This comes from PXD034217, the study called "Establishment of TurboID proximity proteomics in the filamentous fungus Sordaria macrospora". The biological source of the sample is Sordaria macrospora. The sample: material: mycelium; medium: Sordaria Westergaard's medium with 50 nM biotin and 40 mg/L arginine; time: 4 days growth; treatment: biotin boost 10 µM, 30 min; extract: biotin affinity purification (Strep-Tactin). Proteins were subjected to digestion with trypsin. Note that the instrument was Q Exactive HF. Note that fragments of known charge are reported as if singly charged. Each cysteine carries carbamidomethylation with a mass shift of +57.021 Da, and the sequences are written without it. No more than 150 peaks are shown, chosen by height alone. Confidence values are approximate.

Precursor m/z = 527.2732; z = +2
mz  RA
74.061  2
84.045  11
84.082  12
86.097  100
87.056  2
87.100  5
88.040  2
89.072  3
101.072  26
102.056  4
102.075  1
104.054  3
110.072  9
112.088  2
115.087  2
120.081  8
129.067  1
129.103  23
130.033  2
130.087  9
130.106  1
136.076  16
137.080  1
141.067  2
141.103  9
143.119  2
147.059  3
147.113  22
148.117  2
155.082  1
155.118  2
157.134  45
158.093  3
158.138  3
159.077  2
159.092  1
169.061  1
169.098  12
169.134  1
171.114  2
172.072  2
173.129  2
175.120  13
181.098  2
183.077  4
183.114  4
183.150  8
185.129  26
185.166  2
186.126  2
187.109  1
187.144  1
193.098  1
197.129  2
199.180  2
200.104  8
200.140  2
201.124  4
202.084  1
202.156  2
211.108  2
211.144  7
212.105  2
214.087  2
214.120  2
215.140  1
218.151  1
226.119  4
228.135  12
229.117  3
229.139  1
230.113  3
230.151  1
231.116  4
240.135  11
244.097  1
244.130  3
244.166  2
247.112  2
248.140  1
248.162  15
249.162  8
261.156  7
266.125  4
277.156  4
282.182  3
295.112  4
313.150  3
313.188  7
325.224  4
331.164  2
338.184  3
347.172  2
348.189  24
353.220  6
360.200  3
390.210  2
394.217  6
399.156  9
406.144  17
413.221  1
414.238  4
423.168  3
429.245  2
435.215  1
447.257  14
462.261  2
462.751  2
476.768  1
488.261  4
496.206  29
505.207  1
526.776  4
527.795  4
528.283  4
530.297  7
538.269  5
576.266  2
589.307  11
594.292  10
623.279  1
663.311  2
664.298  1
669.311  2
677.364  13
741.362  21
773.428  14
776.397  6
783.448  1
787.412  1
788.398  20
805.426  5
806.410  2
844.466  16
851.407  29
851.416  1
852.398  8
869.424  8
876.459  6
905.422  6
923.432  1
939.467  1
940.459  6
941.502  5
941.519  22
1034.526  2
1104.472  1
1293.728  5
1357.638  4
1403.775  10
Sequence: LAQFM(+15.99)VSNK [almost certain]
Modified residues: oxidation on M5
Monoisotopic mass: 1052.5325 Da
Intensity explained: 49%
Bonds covered: 8 of 8
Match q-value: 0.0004
Source protein: Pyruvate carboxylase (SMACR_05967, A0A8S8ZUM7)
Location: 887-895
Species: Sordaria macrospora
Stretches of unproven order: none
Assigned peaks: imm. L/I (86.097) | a2 (157.134) | y7-H2O (851.407) | b2 (185.129) | imm. Q (101.072) | y3 (348.189) | y1-H2O (129.103) | y1 (147.113) | y6 (741.362) | y4 (447.257) | y6-CH4SO (677.364) | imm. K-NH3 (84.082) | imm. Q-NH3 (84.045) | y5 (594.292) | y1-NH3 (130.087) | y7 (869.424) | y7-NH3 (852.398) | imm. F (120.081) | y2 (261.156) | b3 (313.188) | y5-CH4SO (530.297) | y8 (940.459) | y8-CH4SO (876.459) | y7-CH4SO (805.426) | imm. L/I iso1 (87.100) | imm. M (104.054) | internal QFM(+15.99) (423.168) | y2-NH3 (244.130) | a2 iso1 (158.138) | y3-NH3 (331.164) | internal AQF (347.172) | imm. N (87.056) | y1 iso1 (148.117) | y4-H2O (429.245) | imm. Q iso1 (102.075) | y1-H2O iso1 (130.106) | y7^2+ (435.215) | y8-NH3 (923.432)